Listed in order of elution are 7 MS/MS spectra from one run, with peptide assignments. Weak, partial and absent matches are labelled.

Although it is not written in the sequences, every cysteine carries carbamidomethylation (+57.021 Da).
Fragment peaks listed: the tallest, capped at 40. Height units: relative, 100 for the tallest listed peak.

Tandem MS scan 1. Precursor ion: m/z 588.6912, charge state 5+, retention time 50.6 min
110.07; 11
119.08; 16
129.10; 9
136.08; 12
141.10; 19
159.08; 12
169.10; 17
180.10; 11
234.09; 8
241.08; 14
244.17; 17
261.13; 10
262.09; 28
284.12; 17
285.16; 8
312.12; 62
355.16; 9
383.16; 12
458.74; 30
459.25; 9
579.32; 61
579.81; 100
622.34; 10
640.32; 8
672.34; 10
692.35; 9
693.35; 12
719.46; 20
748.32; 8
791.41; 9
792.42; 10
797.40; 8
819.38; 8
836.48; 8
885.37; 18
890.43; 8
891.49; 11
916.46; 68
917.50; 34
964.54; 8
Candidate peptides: no confident match

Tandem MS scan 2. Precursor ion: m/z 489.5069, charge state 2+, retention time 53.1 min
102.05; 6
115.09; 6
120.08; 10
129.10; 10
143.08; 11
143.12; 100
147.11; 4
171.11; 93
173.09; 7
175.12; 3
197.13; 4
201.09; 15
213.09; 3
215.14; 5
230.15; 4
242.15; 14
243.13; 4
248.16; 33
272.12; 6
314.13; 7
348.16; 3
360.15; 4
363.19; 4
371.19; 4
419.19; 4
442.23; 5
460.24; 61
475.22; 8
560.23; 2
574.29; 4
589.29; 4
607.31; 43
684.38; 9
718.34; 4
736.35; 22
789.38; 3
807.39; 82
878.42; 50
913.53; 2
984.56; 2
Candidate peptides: no confident match
Part of the spectrum fits: VAAEFPDTK (2+, m/z 489.25): y1 147.11, b2 171.11, b3 242.15, y2 248.16, y3 363.19, b4 371.19, y4 460.24, y5 607.31, y6 736.35, y7 807.39, y8 878.42

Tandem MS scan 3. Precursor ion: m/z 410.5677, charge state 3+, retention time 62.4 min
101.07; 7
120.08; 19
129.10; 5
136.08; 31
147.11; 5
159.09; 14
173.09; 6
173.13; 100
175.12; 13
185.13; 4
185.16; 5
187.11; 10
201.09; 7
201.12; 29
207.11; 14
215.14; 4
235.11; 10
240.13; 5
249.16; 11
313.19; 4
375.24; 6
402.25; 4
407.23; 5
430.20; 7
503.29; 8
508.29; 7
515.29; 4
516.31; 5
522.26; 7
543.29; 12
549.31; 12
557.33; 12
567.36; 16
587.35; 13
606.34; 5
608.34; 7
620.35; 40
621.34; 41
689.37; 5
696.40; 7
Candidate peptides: no peptide assigned

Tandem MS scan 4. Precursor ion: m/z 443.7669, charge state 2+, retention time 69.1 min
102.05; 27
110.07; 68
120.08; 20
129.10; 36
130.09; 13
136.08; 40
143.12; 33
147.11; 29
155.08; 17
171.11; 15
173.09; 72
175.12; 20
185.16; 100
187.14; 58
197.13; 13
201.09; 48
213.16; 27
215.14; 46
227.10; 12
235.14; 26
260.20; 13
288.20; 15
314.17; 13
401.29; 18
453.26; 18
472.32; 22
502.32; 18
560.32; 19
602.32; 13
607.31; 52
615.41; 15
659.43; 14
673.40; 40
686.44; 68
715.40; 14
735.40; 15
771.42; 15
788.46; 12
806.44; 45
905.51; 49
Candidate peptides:
#1 AEAIEILK (60%)
#2 AEIAELLK (35%)
Different peptides fit this precursor.
Peak annotations, assuming the first: [(147.11, "y1"), (260.20, "y2"), (502.32, "y4"), (615.41, "y5"), (686.44, "y6"), (201.09, "b2"), (129.10, "y1-H2O"), (130.09, "y1-NH3"), (173.09, "a2"), (314.17, "int. EAI"), (102.05, "E immonium")]
Probably co-isolated: IVTLVAKPFSEK (3+, m/z 444.60): b2 213.16, y5 607.31, y6 735.40, y7 806.44, y8 905.51

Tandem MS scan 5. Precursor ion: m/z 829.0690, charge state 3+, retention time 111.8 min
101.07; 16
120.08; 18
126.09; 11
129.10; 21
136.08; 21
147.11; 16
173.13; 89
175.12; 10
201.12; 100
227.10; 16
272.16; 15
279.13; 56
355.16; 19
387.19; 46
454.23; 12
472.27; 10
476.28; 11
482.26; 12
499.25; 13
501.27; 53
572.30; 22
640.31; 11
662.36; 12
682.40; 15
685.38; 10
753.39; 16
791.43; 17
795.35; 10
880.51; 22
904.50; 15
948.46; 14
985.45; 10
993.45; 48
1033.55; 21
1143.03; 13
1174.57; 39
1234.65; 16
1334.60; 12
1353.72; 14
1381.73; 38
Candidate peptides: unassigned

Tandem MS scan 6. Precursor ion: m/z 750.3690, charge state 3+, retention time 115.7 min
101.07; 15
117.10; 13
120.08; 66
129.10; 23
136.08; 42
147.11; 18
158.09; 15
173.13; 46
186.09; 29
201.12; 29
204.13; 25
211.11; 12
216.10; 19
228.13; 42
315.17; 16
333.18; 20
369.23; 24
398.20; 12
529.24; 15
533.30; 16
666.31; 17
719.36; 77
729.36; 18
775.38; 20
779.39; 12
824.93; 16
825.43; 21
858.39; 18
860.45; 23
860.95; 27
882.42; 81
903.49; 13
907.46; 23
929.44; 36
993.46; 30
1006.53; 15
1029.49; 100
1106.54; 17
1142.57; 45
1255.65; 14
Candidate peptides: none found
Part of the spectrum fits: VQSTSFSAGQLLFYGETVEGK (3+, m/z 750.04): y1 147.11, y2 204.13, b2 228.13, b3 315.17, y3 333.18, y7 719.36, y8 882.42, b10 993.46, y9 1029.49, b11 1106.54, y10 1142.57, y11 1255.65

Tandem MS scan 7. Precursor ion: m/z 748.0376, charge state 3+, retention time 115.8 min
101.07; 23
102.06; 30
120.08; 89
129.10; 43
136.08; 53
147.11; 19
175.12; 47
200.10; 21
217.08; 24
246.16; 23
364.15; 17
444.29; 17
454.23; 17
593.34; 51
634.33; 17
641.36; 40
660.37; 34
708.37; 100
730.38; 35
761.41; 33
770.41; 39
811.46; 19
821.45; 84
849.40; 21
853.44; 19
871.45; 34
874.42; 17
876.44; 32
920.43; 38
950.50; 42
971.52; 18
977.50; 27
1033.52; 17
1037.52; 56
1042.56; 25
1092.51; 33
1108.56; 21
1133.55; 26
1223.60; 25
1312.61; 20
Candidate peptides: no confident match
Part of the spectrum fits: AGAISAYLLAGYDTDTSEVAVR (3+, m/z 748.38): y1 175.12, b3 200.10, y4 444.29, y6 660.37, y7 761.41, y8 876.44, y10 1092.51

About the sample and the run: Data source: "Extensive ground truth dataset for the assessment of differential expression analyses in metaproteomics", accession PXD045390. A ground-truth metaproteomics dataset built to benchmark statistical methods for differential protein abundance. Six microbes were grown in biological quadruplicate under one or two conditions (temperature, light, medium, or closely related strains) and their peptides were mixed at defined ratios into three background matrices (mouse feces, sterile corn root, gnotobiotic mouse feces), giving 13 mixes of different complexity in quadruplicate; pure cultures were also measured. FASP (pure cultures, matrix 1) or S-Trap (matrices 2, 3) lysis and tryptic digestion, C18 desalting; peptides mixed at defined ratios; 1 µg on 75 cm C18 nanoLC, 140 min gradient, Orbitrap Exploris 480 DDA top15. Cleaved with trypsin. Acquisition details: instrument Orbitrap Exploris 480, fragmentation HCD.